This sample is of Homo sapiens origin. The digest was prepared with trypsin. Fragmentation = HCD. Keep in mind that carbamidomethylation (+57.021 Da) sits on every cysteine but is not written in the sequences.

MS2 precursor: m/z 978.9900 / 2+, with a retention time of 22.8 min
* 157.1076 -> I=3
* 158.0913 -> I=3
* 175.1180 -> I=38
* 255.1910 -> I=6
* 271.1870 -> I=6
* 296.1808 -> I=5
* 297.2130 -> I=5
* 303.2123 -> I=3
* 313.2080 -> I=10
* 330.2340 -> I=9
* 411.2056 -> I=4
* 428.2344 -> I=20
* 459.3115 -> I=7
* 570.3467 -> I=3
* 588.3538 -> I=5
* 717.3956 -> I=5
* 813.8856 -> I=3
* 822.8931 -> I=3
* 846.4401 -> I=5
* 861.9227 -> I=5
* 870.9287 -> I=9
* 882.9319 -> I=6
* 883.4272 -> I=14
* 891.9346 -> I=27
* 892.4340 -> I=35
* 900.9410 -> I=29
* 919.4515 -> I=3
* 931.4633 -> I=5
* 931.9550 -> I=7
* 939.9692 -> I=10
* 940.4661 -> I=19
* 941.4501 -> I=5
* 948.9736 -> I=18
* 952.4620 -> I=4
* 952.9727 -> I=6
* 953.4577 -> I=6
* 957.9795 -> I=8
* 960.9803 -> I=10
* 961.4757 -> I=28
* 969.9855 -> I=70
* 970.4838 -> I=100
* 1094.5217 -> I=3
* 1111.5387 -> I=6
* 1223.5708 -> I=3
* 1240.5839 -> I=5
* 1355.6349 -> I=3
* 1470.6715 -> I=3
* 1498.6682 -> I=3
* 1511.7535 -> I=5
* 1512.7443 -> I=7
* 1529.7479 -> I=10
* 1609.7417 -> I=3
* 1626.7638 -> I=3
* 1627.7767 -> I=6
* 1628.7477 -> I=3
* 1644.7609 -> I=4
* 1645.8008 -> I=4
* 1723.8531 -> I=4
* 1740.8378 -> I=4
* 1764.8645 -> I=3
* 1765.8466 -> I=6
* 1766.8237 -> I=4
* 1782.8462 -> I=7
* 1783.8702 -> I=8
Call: RRDEQLSPEEEEKRR
Chance of being right: 99%
Explained intensity: 67%
Source protein: Fos-related antigen 2 (FOSL2, P15408)
Protein positions: 114-128
Stretches of unproven order: E4-E9
Fragment matches: 970.4838 [prec-NH3++], 969.9855 [prec-H2O++], 175.1180 [y1+], 892.4340 [y14-NH3++], 900.9410 [y14++], 891.9346 [b14++], 428.2344 [b3+], 883.4272 [b14-NH3++], 313.2080 [b2+], 1529.7479 [y12+], 459.3115 [y3+], 882.9319 [b14-H2O++], 1111.5387 [b9+], 1627.7767 [b13+ isotope], 1765.8466 [b14-NH3+], 846.4401 [y6+], 717.3956 [y5+], 1240.5839 [b10+], 296.1808 [b2-NH3+], 588.3538 [y4+], 411.2056 [b3-NH3+], 1644.7609 [y13+], 822.8931 [y13++], 1498.6682 [b12+], 813.8856 [b13++], 1764.8645 [b14-H2O+], 157.1076 [y1-H2O+], 1626.7638 [b13+], 1470.6715 [a12+], 1094.5217 [b9-NH3+], 1609.7417 [b13-NH3+], 158.0913 [y1-NH3+], 570.3467 [y4-H2O+]